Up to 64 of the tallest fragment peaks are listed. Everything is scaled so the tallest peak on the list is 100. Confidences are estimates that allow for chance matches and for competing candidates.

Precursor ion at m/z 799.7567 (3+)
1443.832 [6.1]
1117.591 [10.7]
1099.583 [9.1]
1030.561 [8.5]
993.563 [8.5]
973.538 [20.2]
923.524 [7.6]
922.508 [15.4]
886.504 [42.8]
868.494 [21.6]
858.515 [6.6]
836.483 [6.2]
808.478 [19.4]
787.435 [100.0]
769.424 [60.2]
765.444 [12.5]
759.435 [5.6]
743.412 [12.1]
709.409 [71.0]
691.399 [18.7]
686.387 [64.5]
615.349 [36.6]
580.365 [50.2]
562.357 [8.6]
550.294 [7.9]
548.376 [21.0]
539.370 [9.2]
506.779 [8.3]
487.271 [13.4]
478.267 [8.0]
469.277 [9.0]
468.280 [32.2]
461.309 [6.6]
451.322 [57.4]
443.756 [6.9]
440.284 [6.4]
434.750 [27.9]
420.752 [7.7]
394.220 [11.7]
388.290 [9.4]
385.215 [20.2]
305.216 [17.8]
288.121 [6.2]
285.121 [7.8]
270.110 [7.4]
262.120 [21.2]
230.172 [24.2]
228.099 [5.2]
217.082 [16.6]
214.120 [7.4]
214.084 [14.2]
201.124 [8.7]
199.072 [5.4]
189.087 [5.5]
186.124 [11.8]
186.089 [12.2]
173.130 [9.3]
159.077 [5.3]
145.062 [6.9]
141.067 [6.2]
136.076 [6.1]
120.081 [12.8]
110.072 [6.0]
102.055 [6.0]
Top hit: (+304.21)-YFATVSGSASEANVEEK(+304.21)
Posterior probability: 99%
Next best: none found
PTMs: a TMTpro tag on the N-terminus and a TMTpro tag on K17
Molecular formula: C93[13C]14H167N21[15N]4O36
Calculated monoisotopic mass: 2396.2357 Da
Error: +5.3 ppm
Matched intensity: 72%
Cleavages seen: 13 of 16
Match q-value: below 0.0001
Taxon: Mus musculus
Residues whose order the peaks leave open: A9-E11, A12-N13
Peak labels:
787.435 b4+
709.409 y3+
686.387 b3+
769.424 b4-H2O+
451.322 y1+
580.365 y2+
886.504 b5+
615.349 b2+
468.280 b1+
868.494 b5-H2O+
973.538 b6+
808.478 y4+
691.399 y3-H2O+
305.216 tag ion
217.082 int. SE
120.081 imm(F)
186.089 int. AN
186.124 int. NV-CO
1117.591 b8+
173.130 int. TV-CO
1099.583 b8-H2O+
201.124 int. TV
562.357 y2-H2O+
1030.561 b7+
993.563 y6+
214.120 int. NV
270.110 int. ASE-H2O
145.062 int. SG
440.284 a1+
288.121 int. ASE
141.067 int. SA-H2O
136.076 imm(Y)
102.055 imm(E)
759.435 a4+
189.087 int. SE-CO
199.072 int. SE-H2O
159.077 int. SA

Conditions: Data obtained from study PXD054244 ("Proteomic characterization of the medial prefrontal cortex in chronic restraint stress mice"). Source species: Mus musculus. Recorded for this sample: material: medial prefrontal cortex. Peptides were generated by digestion with trypsin. Instrument = Orbitrap Fusion Lumos.